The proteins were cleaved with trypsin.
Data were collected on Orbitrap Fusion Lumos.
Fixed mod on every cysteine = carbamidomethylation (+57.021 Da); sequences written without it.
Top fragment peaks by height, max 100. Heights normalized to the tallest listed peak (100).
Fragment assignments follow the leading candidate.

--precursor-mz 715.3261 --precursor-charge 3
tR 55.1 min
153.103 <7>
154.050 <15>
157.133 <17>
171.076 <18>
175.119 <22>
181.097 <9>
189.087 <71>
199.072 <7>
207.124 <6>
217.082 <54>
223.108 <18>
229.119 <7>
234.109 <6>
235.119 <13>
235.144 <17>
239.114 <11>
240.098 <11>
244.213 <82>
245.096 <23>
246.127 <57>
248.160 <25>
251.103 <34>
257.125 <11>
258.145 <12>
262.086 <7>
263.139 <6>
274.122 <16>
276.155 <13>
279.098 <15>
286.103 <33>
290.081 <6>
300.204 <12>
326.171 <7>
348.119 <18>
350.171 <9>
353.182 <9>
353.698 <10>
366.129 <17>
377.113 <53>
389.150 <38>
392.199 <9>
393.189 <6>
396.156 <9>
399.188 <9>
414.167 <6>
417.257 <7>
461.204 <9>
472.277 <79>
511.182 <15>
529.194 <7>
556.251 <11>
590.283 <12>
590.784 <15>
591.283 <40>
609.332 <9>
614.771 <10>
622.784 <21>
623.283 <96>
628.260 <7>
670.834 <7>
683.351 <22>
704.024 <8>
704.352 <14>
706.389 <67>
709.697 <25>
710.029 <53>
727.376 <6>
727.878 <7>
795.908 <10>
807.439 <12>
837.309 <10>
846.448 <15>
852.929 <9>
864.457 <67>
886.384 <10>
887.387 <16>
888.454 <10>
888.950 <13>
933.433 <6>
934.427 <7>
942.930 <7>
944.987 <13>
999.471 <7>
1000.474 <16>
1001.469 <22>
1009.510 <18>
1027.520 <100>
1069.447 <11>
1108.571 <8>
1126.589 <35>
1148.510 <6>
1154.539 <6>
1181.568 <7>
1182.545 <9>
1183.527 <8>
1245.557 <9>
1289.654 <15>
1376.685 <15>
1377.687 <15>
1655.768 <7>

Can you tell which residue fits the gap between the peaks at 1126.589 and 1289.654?
The spacing comes out at 163.065. That corresponds to tyrosine (Y), residue mass 163.063.

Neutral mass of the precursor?
Taking the proton mass 1.00728 off the m/z and then multiplying by 3 gives 2142.956 Da.

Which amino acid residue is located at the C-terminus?
K, lysine.

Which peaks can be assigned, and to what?
276.16 y2 +EK; 472.28 y4 +PV; 609.33 y5 +H; 706.39 y6 +P; 353.70 y6^2; 807.44 y7 +T; 864.46 y8 +G; 1027.52 y9 +Y; 1126.59 y10 +V; 1289.65 y11 +Y; 1376.69 y12 +S; 217.08 b2 +SE; 377.11 b3 +C; 258.15 y2-18; 846.45 y8-18; 1009.51 y9-18; 1108.57 y10-18; 199.07 b2-18; 837.31 b7-18; 189.09 a2; 326.17 int. PVE; 348.12 int. DYS-18; 350.17 int. SYV; 366.13 int. DYS; 389.15 int. CID; 393.19 int. GTPH; 396.16 int. YSY-18; 414.17 int. YSY; 529.19 int. DYSY; 1377.69 y12+i

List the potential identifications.
1) SECIDYSYVYGTPHPVEK - very strong, 99%

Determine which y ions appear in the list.
y2, y4, y5, y6, y7, y8, y9, y10, y11 and y12.